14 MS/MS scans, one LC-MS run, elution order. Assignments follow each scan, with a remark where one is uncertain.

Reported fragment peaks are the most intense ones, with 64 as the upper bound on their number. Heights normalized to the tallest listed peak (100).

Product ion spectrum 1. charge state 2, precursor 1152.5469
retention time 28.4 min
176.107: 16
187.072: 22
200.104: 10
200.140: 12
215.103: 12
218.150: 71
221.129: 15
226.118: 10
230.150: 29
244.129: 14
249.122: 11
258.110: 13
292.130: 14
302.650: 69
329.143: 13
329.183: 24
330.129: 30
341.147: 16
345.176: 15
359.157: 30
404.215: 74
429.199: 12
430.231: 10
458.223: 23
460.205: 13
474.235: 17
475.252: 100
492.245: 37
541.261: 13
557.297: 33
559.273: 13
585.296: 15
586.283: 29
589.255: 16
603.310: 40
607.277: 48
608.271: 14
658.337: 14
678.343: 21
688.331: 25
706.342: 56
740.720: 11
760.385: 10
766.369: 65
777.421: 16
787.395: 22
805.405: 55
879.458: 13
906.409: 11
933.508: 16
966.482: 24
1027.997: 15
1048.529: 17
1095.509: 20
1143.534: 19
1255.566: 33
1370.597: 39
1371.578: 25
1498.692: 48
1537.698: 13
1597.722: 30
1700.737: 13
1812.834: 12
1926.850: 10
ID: FTKDDVVKDC(+57.02)ESLYQAGEAK with an M+1 precursor
Estimated confidence: confident
Other possibilities: n/a
Explained intensity: 80%
Bonds covered: 15 of 19
Identified fragments:
187.07 → internal GE
200.10 → internal QA
200.14 → y_2-H2O
215.10 → internal DV
218.15 → y_2
221.13 → a_2
230.15 → internal TK
244.13 → internal KD
249.12 → b_2
258.11 → internal AGE
292.13 → internal YQ
329.14 → internal AGEA
329.18 → y_3-H2O
330.13 → internal DDV
345.18 → internal TKD
359.16 → internal KDD
404.22 → y_4
429.20 → internal DDVV
458.22 → y_5-NH3
460.21 → internal TKDD
474.24 → b_4-H2O
475.25 → y_5
492.25 → b_4
585.30 → y_6-H2O
586.28 → y_6-NH3
589.26 → b_5-H2O
603.31 → y_6
607.28 → b_5
678.34 → a_6
688.33 → b_6-H2O
706.34 → b_6
766.37 → y_7
787.40 → b_7-H2O
805.41 → b_7
879.46 → y_8
906.41 → b_15-NH3++
933.51 → b_8
966.48 → y_9
1028.00 → y_18++
1048.53 → b_9
1143.53 → parent-NH3++
1255.57 → y_11
1370.60 → y_12
1498.69 → y_13
1537.70 → b_13
1597.72 → y_14
1926.85 → y_17

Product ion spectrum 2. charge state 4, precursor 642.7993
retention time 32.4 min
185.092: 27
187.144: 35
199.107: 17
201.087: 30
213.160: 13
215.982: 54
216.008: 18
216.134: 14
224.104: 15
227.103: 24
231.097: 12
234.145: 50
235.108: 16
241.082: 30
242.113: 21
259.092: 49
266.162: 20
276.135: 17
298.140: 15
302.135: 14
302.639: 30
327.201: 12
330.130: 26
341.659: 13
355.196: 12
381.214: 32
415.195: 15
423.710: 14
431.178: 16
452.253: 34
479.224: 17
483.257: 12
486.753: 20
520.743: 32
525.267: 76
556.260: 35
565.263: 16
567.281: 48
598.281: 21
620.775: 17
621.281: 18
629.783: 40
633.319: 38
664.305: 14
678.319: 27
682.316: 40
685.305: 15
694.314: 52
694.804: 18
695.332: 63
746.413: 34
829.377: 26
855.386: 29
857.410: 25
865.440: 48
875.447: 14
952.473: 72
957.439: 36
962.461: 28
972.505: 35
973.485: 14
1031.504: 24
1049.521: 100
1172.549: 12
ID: HKTEADFQTAEEMPSGLQDAFSK with an M+1 precursor
Estimated confidence: confident
Other possibilities: n/a
Explained intensity: 72%
Bonds covered: 15 of 22
Identified fragments:
185.09 → internal PS
201.09 → internal EA
216.13 → y_2-H2O
224.10 → internal PSG-H2O
231.10 → internal TE
234.15 → y_2
235.11 → internal FS
241.08 → internal EE-H2O
242.11 → internal PSG
259.09 → internal EE
266.16 → b_2
276.14 → internal FQ
302.14 → internal TEA
330.13 → internal AEE
341.66 → b_6++
355.20 → internal PSGL
381.21 → y_3
415.20 → b_7++
431.18 → internal TAEE
452.25 → y_4
479.22 → b_8++
483.26 → internal PSGLQ
520.74 → b_9-H2O++
525.27 → y_10++
556.26 → b_10-H2O++
565.26 → b_10++
567.28 → b_5
598.28 → internal PSGLQD
620.78 → b_11-H2O++
621.28 → b_11-NH3++
629.78 → b_11++
664.31 → b_6-H2O
678.32 → y_6-NH3
682.32 → b_6
685.31 → b_12-H2O++
694.31 → b_12++
695.33 → y_6
829.38 → b_7
865.44 → y_8
952.47 → y_9
957.44 → b_8
1031.50 → y_10-H2O
1049.52 → y_10

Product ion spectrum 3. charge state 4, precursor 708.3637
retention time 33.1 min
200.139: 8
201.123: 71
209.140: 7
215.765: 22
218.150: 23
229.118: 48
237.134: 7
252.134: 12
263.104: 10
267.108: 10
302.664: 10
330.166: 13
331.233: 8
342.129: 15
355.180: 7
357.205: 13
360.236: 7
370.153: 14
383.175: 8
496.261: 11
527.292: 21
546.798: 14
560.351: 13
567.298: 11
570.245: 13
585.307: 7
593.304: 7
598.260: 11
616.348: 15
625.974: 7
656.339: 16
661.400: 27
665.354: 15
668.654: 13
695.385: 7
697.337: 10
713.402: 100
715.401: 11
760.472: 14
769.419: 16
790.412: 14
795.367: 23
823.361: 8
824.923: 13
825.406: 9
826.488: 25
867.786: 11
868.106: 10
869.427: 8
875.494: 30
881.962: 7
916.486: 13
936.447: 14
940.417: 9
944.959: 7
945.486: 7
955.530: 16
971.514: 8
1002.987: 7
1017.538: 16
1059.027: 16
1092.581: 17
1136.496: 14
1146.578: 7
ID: VETMHVQDKIDIDNVHELPPGMLAK with an M+1 precursor
Estimated confidence: confident
Other possibilities: n/a
Explained intensity: 57%
Bonds covered: 14 of 24
Identified fragments:
200.14 → y_2-H2O
201.12 → a_2
209.14 → internal HV-CO
218.15 → y_2
229.12 → b_2
237.13 → internal HV
252.13 → internal PPG
267.11 → internal HE
330.17 → b_3
331.23 → y_3
357.21 → y_7++
370.15 → internal TMH
383.18 → internal PPGM
496.26 → internal PPGML
546.80 → y_10++
567.30 → internal PPGMLA
598.26 → b_5
616.35 → y_6
668.65 → b_17+++
697.34 → b_6
713.40 → y_7
790.41 → y_21+++
824.92 → y_15++
826.49 → y_8
867.79 → y_23+++
869.43 → b_15++
940.42 → b_8
955.53 → y_9
1059.03 → b_18++
1092.58 → y_10

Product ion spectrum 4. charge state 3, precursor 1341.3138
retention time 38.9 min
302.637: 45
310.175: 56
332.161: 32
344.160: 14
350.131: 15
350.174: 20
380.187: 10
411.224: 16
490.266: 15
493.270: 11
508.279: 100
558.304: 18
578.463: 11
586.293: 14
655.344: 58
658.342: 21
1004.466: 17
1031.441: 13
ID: VYSVHSNEDAIKHELITHGPVEADFEVYADFPTYK with an M+1 precursor
Estimated confidence: tentative
Other possibilities: n/a
Identified fragments:
310.18 → y_2
332.16 → b_3-H2O
350.13 → internal YAD
350.17 → b_3
411.22 → y_3
490.27 → y_4-H2O
508.28 → y_4
558.30 → a_5
586.29 → b_5
655.34 → y_5
1004.47 → y_8
1031.44 → b_9

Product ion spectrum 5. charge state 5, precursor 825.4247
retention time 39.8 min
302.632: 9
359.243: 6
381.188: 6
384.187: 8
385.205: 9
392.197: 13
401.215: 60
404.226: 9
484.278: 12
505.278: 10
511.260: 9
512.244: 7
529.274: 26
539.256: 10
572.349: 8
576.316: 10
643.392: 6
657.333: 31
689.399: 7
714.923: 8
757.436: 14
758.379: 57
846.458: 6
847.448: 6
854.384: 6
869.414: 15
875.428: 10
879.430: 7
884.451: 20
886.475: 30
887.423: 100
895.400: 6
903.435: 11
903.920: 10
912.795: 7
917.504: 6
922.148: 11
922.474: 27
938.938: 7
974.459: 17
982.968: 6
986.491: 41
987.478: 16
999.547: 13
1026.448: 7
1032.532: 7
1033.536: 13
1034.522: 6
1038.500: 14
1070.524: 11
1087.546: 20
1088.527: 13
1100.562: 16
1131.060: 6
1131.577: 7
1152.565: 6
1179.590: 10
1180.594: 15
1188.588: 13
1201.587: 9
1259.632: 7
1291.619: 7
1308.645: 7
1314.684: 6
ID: KHDIYISC(+57.02)VSHDHNVAAKPFFIALVATTVETQQPER with an M+1 precursor
Estimated confidence: fairly confident
Other possibilities: n/a
Explained intensity: 58%
Bonds covered: 16 of 35
Identified fragments:
381.19 → b_3
384.19 → y_3-NH3
392.20 → internal PFF
401.22 → y_3
505.28 → internal PFFI
511.26 → y_4-H2O
512.24 → y_4-NH3
529.27 → y_4
576.32 → internal PFFIA
657.33 → b_5
689.40 → internal PFFIAL
758.38 → y_6
869.41 → y_7-H2O
884.45 → b_23+++
887.42 → y_7
903.44 → b_15++
922.15 → b_24+++
938.94 → b_16++
974.46 → b_17++
986.49 → y_8
1038.50 → b_18++
1070.52 → y_9-NH3
1087.55 → y_9
1188.59 → y_10
1259.63 → y_11

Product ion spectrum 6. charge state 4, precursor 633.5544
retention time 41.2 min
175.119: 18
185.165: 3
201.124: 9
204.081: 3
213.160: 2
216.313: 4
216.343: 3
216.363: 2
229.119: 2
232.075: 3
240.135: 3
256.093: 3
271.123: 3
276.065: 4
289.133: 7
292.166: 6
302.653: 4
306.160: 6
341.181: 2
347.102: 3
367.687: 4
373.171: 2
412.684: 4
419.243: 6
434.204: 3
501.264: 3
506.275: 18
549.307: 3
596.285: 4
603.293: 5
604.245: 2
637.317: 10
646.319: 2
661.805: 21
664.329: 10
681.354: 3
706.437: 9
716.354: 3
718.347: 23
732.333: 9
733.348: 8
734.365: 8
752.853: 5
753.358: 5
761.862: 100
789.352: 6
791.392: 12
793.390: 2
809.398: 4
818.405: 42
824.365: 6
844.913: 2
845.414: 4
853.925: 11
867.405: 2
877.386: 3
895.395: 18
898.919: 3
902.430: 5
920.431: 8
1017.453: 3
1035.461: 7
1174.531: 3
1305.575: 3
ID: YKGSLDC(+57.02)ALSIMRDEGPMSLMR with an M+1 precursor
Estimated confidence: confident
Other possibilities: n/a
Explained intensity: 85%
Bonds covered: 18 of 21
Identified fragments:
175.12 → y_1
201.12 → internal SL
204.08 → internal C(+57.02)A-CO
229.12 → internal LD
232.08 → internal C(+57.02)A
276.07 → internal DC(+57.02)
289.13 → y_2-NH3
292.17 → b_2
306.16 → y_2
347.10 → internal DC(+57.02)A
367.69 → y_6++
373.17 → internal GSLD
412.68 → b_7++
419.24 → y_3
506.28 → y_4
549.31 → b_5
596.29 → y_10++
637.32 → y_5
646.32 → b_6-H2O
661.81 → y_11++
664.33 → b_6
716.35 → y_6-H2O
718.35 → y_12++
734.37 → y_6
752.85 → y_13-H2O++
753.36 → y_13-H2O++ M+1
761.86 → y_13++
791.39 → y_7
809.40 → y_14-H2O++
818.41 → y_14++
824.37 → b_7
844.91 → y_15-H2O++
845.41 → y_15-NH3++
853.93 → y_15++
867.41 → a_8
877.39 → b_8-H2O
895.40 → b_8
898.92 → b_16++
902.43 → y_8-H2O
920.43 → y_8
1017.45 → y_9-H2O
1035.46 → y_9
1174.53 → y_10-NH3
1305.58 → y_11-NH3

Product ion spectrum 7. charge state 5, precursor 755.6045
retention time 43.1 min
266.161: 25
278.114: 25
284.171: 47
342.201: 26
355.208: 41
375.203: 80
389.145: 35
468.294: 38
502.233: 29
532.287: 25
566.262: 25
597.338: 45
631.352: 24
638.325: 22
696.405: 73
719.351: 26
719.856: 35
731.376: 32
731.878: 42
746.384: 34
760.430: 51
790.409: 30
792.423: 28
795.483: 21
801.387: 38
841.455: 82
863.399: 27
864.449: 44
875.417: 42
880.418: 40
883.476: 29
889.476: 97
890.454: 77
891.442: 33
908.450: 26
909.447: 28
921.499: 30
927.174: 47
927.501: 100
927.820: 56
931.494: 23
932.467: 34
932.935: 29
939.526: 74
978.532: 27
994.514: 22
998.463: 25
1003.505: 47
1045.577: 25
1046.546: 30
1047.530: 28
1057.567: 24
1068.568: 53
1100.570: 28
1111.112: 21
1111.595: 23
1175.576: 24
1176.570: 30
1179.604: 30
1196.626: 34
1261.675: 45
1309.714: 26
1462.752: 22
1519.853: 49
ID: NIFVEGYGLLGSPGFMKDQAKPLLQEGSVVEIAHK with an M+2 precursor
Estimated confidence: confident
Other possibilities: n/a
Explained intensity: 50%
Bonds covered: 18 of 34
Identified fragments:
266.16 → y_2-H2O
278.11 → internal GYG
284.17 → y_2
342.20 → internal VEI
355.21 → y_3
375.20 → b_3
468.29 → y_4
597.34 → y_5
696.41 → y_6
760.43 → y_14++
795.48 → y_7
841.46 → y_23+++
863.40 → b_8-NH3
880.42 → b_8
889.48 → y_25+++
927.17 → y_26+++
927.50 → y_26+++ M+1
939.53 → y_9
1045.58 → y_19++
1068.57 → y_10
1111.11 → y_20++
1179.60 → y_11-NH3
1196.63 → y_11
1261.68 → y_23++
1309.71 → y_12
1519.85 → y_14

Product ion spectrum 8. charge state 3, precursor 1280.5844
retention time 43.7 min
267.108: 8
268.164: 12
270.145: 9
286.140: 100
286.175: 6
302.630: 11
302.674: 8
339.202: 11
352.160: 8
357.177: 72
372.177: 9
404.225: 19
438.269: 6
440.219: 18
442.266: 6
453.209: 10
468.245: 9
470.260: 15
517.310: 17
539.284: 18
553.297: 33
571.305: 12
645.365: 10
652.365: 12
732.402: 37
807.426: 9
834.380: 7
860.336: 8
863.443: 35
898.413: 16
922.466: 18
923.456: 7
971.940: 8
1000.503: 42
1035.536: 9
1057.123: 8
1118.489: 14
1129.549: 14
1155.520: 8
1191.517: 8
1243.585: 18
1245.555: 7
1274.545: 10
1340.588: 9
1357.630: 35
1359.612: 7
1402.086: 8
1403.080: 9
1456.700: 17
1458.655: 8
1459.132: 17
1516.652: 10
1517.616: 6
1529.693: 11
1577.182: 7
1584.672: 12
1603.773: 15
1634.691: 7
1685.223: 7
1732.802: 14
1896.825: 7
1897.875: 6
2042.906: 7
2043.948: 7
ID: DVAALTVHDLGC(+57.02)NYHEFYEFVNNEHMSQLTQR with an M+2 precursor
Estimated confidence: leaning
Other possibilities: DVAALTVHDLGC(+57.02)N(+0.98)YHEFYEFVNNEHMSQLTQR with an M+1 precursor, doubtful
The 1 Da shift has two readings: isotope or deamidation.
Identified fragments under the best match:
267.11 → internal HE
268.16 → internal ALT-H2O
286.14 → b_3
286.18 → internal ALT
352.16 → internal VHD
357.18 → b_4
404.23 → y_3
442.27 → a_5
453.21 → internal TVHD
470.26 → b_5
517.31 → y_4
553.30 → b_6-H2O
571.31 → b_6
645.37 → y_5
652.37 → b_7-H2O
732.40 → y_6
807.43 → b_8
863.44 → y_7
898.41 → b_16++
922.47 → b_9
971.94 → b_17++
1000.50 → y_8
1035.54 → b_10
1129.55 → y_9
1191.52 → b_20++
1243.59 → y_10
1340.59 → y_11-NH3
1357.63 → y_11
1402.09 → y_22++
1456.70 → y_12
1458.66 → y_23++
1529.69 → b_14
1584.67 → y_25++
1603.77 → y_13
1732.80 → y_14
2042.91 → y_16

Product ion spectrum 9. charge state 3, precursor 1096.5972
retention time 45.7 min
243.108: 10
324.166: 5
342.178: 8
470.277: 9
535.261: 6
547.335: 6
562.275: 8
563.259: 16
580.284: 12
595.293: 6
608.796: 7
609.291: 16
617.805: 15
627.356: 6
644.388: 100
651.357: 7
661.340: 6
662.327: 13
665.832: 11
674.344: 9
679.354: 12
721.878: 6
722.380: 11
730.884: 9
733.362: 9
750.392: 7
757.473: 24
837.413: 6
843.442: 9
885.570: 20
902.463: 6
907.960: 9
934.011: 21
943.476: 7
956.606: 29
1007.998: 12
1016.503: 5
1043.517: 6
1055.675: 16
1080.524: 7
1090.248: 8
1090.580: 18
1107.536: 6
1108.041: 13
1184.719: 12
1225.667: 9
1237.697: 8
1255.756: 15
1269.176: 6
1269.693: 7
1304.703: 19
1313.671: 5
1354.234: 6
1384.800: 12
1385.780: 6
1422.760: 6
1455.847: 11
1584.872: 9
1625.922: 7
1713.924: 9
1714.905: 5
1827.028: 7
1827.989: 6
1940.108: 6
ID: QNVTHVASPYHILLEEAEAEVAKLPPFKR with an M+1 precursor
Estimated confidence: confident
Other possibilities: n/a
Explained intensity: 89%
Bonds covered: 22 of 28
Identified fragments:
243.11 → b_2
324.17 → b_3-H2O
342.18 → b_3
470.28 → internal PPFK
547.34 → y_4
562.28 → b_5-H2O
563.26 → b_5-NH3
580.28 → b_5
608.80 → b_11-H2O++
609.29 → b_11-NH3++
617.81 → b_11++
627.36 → y_5-NH3
644.39 → y_5
651.36 → a_6
661.34 → b_6-H2O
662.33 → b_6-NH3
665.83 → b_12-NH3++
674.34 → b_12++
679.35 → b_6
721.88 → b_13-H2O++
722.38 → b_13-NH3++
730.88 → b_13++
733.36 → b_7-NH3
750.39 → b_7
757.47 → y_6
837.41 → b_8
843.44 → b_15-NH3++
885.57 → y_7
907.96 → b_16-NH3++
943.48 → b_17-NH3++
956.61 → y_8
1008.00 → b_18-NH3++
1016.50 → b_18++
1043.52 → b_19-NH3++
1055.68 → y_9
1080.52 → b_10-NH3
1090.25 → parent-H2O+++
1090.58 → parent-NH3+++
1107.54 → b_20-H2O++
1108.04 → b_20-NH3++
1184.72 → y_10
1225.67 → y_21++
1255.76 → y_11
1269.18 → y_22++
1304.70 → y_23++
1313.67 → b_24-NH3++
1354.23 → y_24++
1384.80 → y_12
1422.76 → y_25++
1455.85 → y_13
1584.87 → y_14
1713.92 → y_15
1827.03 → y_16
1940.11 → y_17

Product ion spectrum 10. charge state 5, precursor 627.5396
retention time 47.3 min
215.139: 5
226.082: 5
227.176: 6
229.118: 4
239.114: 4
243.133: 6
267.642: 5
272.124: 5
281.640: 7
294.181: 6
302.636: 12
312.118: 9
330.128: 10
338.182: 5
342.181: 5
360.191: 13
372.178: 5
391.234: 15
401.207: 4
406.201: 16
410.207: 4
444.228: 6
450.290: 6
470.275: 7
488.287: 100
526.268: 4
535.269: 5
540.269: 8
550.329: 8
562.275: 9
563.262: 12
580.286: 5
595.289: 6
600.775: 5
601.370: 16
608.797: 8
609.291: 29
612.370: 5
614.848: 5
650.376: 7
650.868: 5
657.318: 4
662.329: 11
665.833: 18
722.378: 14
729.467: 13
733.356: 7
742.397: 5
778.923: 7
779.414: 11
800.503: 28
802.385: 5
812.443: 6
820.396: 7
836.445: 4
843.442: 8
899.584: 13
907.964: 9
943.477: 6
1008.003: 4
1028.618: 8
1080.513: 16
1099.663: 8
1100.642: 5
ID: QNVTHVASPYHILLEEAEAEVAKLPPFK with an M+3 precursor
Estimated confidence: confident
Other possibilities: n/a
Explained intensity: 81%
Bonds covered: 14 of 27
Identified fragments:
215.14 → internal LE-CO
226.08 → b_2-NH3
227.18 → internal IL
229.12 → internal EV
239.11 → internal TH
243.13 → internal LE
272.12 → internal AEA
281.64 → b_5-H2O++
294.18 → y_2
312.12 → internal EEA-H2O
330.13 → internal EEA
338.18 → internal VTH
342.18 → b_3
372.18 → internal LEE
391.23 → y_3
410.21 → b_8-H2O++
450.29 → y_8++
470.28 → y_4-H2O
488.29 → y_4
540.27 → b_10-H2O++
550.33 → y_10++
562.28 → b_5-H2O
563.26 → b_5-NH3
580.29 → b_5
601.37 → y_5
608.80 → b_11-H2O++
609.29 → b_11-NH3++
614.85 → y_11++
650.38 → y_12++
662.33 → b_6-NH3
665.83 → b_12-NH3++
722.38 → b_13-NH3++
729.47 → y_6
733.36 → b_7-NH3
778.92 → b_14-NH3++
779.41 → y_14++
800.50 → y_7
820.40 → b_8-NH3
843.44 → b_15-NH3++
899.58 → y_8
907.96 → b_16-NH3++
943.48 → b_17-NH3++
1008.00 → b_18-NH3++
1028.62 → y_9
1080.51 → b_10-NH3
1099.66 → y_10

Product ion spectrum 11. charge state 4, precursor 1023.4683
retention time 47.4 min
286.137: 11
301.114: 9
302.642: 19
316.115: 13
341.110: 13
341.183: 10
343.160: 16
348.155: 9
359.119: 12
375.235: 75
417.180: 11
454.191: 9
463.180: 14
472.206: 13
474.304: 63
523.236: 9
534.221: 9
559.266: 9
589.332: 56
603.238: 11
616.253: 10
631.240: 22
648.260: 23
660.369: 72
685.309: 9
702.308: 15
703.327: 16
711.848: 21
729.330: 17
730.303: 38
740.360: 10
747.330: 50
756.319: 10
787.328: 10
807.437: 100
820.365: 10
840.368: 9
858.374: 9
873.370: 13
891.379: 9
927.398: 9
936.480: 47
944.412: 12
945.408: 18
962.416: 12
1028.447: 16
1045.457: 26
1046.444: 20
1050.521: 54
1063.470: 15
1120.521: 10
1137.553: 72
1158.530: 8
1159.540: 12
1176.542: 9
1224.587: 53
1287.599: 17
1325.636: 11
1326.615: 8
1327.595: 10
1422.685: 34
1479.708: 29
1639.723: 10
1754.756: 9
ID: FAEDANVGSATIESGIEDNLMGLDC(+57.02)GPTSSNEFADVISR with an M+2 precursor
Estimated confidence: fairly confident
Other possibilities: n/a
Explained intensity: 89%
Bonds covered: 24 of 38
Identified fragments:
286.14 → internal GLD
301.11 → internal DAN
316.12 → internal AED
341.11 → internal EDN-H2O
343.16 → internal DNL
348.16 → b_3
359.12 → internal EDN
375.24 → y_3
417.18 → internal MGLD
463.18 → b_4
472.21 → internal IEDN
474.30 → y_4
534.22 → b_5
589.33 → y_5
616.25 → internal PTSSNE
631.24 → b_6-NH3
648.26 → b_6
660.37 → y_6
703.33 → y_13-NH3++
711.85 → y_13++
729.33 → b_7-H2O
730.30 → b_7-NH3
740.36 → y_14++
747.33 → b_7
787.33 → b_8-NH3
807.44 → y_7
820.37 → y_15++
873.37 → b_9-H2O
891.38 → b_9
936.48 → y_8
944.41 → b_10-H2O
945.41 → b_10-NH3
962.42 → b_10
1028.45 → y_19++
1045.46 → b_11-H2O
1046.44 → b_11-NH3
1050.52 → y_9
1063.47 → b_11
1120.52 → y_10-NH3
1137.55 → y_10
1158.53 → b_12-H2O
1159.54 → b_12-NH3
1176.54 → b_12
1224.59 → y_11
1287.60 → b_13-H2O
1325.64 → y_12
1422.69 → y_13
1479.71 → y_14
1639.72 → y_15
1754.76 → y_16

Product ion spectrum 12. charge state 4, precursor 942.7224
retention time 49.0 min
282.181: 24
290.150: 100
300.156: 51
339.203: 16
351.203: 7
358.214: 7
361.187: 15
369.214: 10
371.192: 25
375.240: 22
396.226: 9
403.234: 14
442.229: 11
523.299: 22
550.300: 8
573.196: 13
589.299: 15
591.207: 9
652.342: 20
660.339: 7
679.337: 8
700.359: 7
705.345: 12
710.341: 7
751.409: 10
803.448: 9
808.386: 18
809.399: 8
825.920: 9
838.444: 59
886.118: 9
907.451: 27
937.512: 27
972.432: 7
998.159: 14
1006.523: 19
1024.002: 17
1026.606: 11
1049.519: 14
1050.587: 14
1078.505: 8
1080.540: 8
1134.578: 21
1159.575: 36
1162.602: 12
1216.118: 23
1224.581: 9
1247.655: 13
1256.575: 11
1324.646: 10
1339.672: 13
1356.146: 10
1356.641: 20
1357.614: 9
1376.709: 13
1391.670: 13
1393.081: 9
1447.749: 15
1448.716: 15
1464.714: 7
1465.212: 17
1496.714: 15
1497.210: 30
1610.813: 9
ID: FAAIADLAPLASLENLSHLEM(+15.99)SDC(+57.02)ELVSVEGYRK with an M+3 precursor
Estimated confidence: fairly confident
Other possibilities: FAAIADLAPLASLEN(+0.98)LSHLEM(+15.99)SDC(+57.02)ELVSVEGYRK with an M+2 precursor, doubtful
The 1 Da shift has two readings: isotope or deamidation.
Explained intensity: 51%
Bonds covered: 13 of 33
Identified fragments under the best match:
282.18 → internal LAP
290.15 → b_3
300.16 → internal IAD
369.21 → internal PLAS
371.19 → internal AIAD
375.24 → a_4
403.23 → b_4
523.30 → y_4
589.30 → b_6
652.34 → y_5
751.41 → y_6
838.44 → y_7
937.51 → y_8
998.16 → y_26+++
1050.59 → y_9
1162.60 → y_10-NH3
1339.67 → y_11
1356.15 → y_23++
1356.64 → y_23++ M+1
1391.67 → y_24++
1496.71 → y_26++
1497.21 → y_26++ M+1

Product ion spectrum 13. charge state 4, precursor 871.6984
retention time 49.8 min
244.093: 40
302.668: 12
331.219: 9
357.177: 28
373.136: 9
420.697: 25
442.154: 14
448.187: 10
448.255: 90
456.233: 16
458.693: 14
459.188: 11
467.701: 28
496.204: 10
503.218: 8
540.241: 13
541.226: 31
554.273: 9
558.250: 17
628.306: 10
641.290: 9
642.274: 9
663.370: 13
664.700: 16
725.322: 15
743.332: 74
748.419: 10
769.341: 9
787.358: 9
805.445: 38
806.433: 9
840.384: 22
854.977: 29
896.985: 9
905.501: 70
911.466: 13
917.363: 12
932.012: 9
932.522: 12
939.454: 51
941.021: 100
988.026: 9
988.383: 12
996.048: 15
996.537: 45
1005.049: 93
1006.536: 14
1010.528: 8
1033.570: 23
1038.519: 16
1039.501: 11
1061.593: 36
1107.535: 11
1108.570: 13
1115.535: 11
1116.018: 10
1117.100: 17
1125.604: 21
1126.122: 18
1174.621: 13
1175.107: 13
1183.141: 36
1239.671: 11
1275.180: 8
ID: QTDNVTQM(+15.99)AIDQLQATVNGLHSTLLSLNERR with an M+1 precursor
Estimated confidence: confident
Other possibilities: n/a
Explained intensity: 57%
Bonds covered: 16 of 30
Identified fragments:
244.09 → internal DQ
331.22 → y_2
357.18 → internal IDQ
442.15 → b_4-NH3
448.19 → internal TQM(+15.99)A
459.19 → b_4
540.24 → b_5-H2O
541.23 → b_5-NH3
558.25 → b_5
641.29 → b_6-H2O
642.27 → b_6-NH3
663.37 → y_11++
748.42 → y_13++
769.34 → b_7-H2O
787.36 → b_7
805.45 → y_14++
854.98 → y_15++
896.99 → y_16-NH3++
905.50 → y_16++
917.36 → b_8-NH3
932.01 → y_17-H2O++
932.52 → y_17-NH3++
941.02 → y_17++
996.05 → y_18-H2O++
996.54 → y_18-NH3++
1005.05 → y_18++
1061.59 → y_19++
1117.10 → y_20-NH3++
1125.60 → y_20++
1174.62 → y_21-NH3++
1183.14 → y_21++
1239.67 → y_22++
1275.18 → y_23++

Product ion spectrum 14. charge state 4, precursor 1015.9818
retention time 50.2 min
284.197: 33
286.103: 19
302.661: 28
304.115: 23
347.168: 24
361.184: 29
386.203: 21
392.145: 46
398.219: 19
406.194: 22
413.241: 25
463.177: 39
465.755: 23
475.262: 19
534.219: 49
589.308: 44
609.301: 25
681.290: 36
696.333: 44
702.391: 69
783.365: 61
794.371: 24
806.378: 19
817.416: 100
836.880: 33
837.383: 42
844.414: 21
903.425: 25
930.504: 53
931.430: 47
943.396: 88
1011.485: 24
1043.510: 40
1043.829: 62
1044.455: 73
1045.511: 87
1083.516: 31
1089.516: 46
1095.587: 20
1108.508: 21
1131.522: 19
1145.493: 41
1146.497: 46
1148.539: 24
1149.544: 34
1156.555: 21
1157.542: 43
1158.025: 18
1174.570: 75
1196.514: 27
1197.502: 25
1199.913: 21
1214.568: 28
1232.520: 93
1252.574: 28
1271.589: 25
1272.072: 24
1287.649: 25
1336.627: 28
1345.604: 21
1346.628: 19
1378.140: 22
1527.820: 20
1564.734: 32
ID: DEFAAFLHPEEFEHMRDIVIDETLEDLDLNKDGR with an M+2 precursor
Estimated confidence: confident
Other possibilities: n/a
Explained intensity: 39%
Bonds covered: 16 of 33
Identified fragments:
347.17 → y_3
392.15 → b_3
398.22 → internal FLH
463.18 → b_4
465.76 → y_8++
475.26 → y_4
534.22 → b_5
589.31 → y_5
681.29 → b_6
702.39 → y_6
794.37 → b_7
817.42 → y_7
930.50 → y_8
931.43 → b_8
1043.51 → y_26+++
1148.54 → b_19-H2O++
1156.56 → y_10-H2O
1157.54 → b_10
1174.57 → y_10
1271.59 → b_21++
1287.65 → y_11
1378.14 → b_23-NH3++
1564.73 → y_26++

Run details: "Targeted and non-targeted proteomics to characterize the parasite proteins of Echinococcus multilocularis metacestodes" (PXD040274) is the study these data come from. Organism(s): Echinococcus multilocularis. Recorded for this sample: material: metacestode vesicle tissue; method: nanoLC C18, Q Exactive, data-dependent label-free. Peptides were produced with trypsin as the protease. Fragmentation: HCD.